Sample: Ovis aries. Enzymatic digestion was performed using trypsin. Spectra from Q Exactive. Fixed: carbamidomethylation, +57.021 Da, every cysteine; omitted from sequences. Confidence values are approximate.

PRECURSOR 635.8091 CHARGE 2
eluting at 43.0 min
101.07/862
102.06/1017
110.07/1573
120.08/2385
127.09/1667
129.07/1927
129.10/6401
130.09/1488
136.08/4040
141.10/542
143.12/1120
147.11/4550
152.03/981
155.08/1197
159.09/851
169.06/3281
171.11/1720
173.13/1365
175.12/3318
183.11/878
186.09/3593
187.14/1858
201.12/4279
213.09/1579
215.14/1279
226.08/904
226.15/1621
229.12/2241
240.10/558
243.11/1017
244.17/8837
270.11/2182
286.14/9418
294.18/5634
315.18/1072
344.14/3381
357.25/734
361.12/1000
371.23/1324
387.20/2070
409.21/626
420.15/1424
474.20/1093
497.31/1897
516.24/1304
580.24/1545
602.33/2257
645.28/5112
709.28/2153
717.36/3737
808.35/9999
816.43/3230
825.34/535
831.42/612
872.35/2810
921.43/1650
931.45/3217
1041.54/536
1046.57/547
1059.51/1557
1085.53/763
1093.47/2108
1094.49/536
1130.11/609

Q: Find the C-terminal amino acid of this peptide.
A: Lysine [K].

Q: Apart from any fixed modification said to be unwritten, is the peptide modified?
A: None.

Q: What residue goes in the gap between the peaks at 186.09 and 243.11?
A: It works out to 57.02, which fits glycine (G) (residue mass 57.02).

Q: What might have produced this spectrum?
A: GQGPDVDMNLPK
Match probability: 99%
Other possibilities: n/a

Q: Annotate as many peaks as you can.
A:
147.11	y1
244.17	y2
357.25	y3
602.33	y5
717.36	y6
816.43	y7
931.45	y8
1085.53	y10
186.09	b2
243.11	b3
129.10	y1-H2O
130.09	y1-NH3
226.15	y2-H2O
169.06	b2-NH3
226.08	b3-NH3
270.11	GPD internal
361.12	DMN internal
474.20	DMNL internal
101.07	Q immonium

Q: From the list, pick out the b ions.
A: b2 and b3.

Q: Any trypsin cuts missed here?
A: Zero.

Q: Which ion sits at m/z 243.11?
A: The ion b3 accounts for m/z 243.11: the first 3 residues (GQG), charge 1+.